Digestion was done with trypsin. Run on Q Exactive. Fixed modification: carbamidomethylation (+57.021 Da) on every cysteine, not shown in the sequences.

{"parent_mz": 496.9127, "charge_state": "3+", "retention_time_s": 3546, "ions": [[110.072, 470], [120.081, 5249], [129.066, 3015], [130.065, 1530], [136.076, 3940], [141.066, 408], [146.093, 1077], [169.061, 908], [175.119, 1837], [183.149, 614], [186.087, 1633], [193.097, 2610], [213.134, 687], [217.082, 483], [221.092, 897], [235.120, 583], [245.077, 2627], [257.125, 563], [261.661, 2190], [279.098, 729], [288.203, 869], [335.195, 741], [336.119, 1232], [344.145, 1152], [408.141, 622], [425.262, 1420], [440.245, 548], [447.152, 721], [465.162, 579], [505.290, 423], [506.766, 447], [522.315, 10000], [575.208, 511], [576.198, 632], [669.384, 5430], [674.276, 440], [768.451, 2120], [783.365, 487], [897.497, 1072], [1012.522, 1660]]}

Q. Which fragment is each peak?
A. 522.32 = y4 | 669.38 = y5 | 120.08 = imm(F) | 136.08 = imm(Y) | 129.07 = b2 | 245.08 = int(DE) | 193.10 = int(GY-CO) | 261.66 = y4++ | 768.45 = y6 | 175.12 = y1 | 1012.52 = y8 | 186.09 = int(GQ) | 425.26 = y3 | 336.12 = int(GYD) | 344.15 = int(DEV) | 897.50 = y7 | 221.09 = int(GY) | 288.20 = y2 | 335.20 = y5++ | 279.10 = int(YD) | 213.13 = y3++ | 408.14 = int(YDE) | 235.12 = int(PH) | 465.16 = int(GYDE) | 257.13 = b3 | 440.25 = y7-H2O++ | 575.21 = b6-NH3 | 217.08 = int(DE-CO) | 110.07 = imm(H) | 506.77 = y8++ | 505.29 = y4-NH3

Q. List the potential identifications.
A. AGQGYDEVFPHLR
Confidence: high